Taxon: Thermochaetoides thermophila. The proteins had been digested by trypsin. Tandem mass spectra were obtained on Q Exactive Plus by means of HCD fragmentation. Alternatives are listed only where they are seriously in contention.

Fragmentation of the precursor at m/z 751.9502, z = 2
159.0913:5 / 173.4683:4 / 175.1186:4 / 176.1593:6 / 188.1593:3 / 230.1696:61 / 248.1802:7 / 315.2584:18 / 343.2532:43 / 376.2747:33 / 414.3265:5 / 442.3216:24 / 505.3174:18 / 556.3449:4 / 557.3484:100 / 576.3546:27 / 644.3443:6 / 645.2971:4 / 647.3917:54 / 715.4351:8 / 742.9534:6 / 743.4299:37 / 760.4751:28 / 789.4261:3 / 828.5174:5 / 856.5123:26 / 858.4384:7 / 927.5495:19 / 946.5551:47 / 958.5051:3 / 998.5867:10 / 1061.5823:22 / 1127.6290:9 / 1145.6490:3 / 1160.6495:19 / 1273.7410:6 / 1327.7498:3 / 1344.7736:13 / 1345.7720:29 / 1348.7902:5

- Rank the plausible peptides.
  1. (tmt)-LVDWIAAEK(tmt) (0.99)

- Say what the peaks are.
  376.2747: y1 +K(tmt); 505.3174: y2 +E; 576.3546: y3 +A; 647.3917: y4 +A; 760.4751: y5 +I; 946.5551: y6 +W; 1061.5823: y7 +D; 1160.6495: y8 +V; 343.2532: b1 +(tmt)-L; 442.3216: b2 +V; 557.3484: b3 +D; 743.4299: b4 +W; 856.5123: b5 +I; 927.5495: b6 +A; 998.5867: b7 +A; 1127.6290: b8 +E; 315.2584: a1; 414.3265: a2; 715.4351: a4; 828.5174: a5; 742.9534: precursor-H2O++; 159.0913: imm W; 230.1696: whole tag

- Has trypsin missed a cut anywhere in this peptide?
  The peptide contains none.

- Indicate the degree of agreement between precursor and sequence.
  Theoretical m/z = 751.9528, thus error = -3.4 ppm.